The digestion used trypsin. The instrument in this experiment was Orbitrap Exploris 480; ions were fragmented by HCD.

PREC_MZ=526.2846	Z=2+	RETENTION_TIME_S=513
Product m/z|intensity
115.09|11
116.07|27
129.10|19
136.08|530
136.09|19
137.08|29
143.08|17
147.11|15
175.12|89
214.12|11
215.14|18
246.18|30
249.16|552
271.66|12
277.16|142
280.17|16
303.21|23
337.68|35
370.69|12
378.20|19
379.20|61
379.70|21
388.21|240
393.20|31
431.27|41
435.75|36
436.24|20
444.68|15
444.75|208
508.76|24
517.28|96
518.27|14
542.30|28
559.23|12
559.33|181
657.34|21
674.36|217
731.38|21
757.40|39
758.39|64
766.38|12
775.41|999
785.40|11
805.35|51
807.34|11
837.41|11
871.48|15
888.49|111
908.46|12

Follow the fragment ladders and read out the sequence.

A neutral mass of 1050.555 Da follows from the precursor at m/z 526.2846 with charge 2+.

y series (read from the C-terminus; start 19.018, water plus a proton):
y1 175.12: +156.10 = R
y2 303.21: +128.09 = K
y3 431.27: +128.06 = Q
y4 559.33: +128.06 = Q
y5 674.36: +115.03 = D
y6 775.41: +101.05 = T
y7 888.49: +113.08 = L/I
Subtract the last y ion from the whole peptide (MH+): 163.07 = Y

b ladder as read from the N-terminus, with a proton (1.007) as the base:
b2 277.16: +276.15 = a gap (could be L/I + Y, in either order)
b3 378.20: +101.04 = T

matched_peptide = YLTDQQKR; calculated_mass = 1050.546 Da. The masses do not tell L from I, so that choice is not read from the ladders.

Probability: 99%
Peaks accounted for: y6 775.41, a2 249.16, Imm-Y 136.08, y6^2 388.21, y5 674.36, y7^2 444.75, y4 559.33, b2 277.16, y7 888.49, p-18^2 517.28, y1 175.12, y6-17 758.39, y6-18^2 379.20, y3 431.27, y6-18 757.40, y7-18^2 435.75, y5^2 337.68, Imm-Y iso1 137.08, y4-17 542.30, y2 303.21, y6-17^2 379.70, y5-17 657.34, y7-17^2 436.24, b3 378.20, int(LT) 215.14, y4^2 280.17, y4-17^2 271.66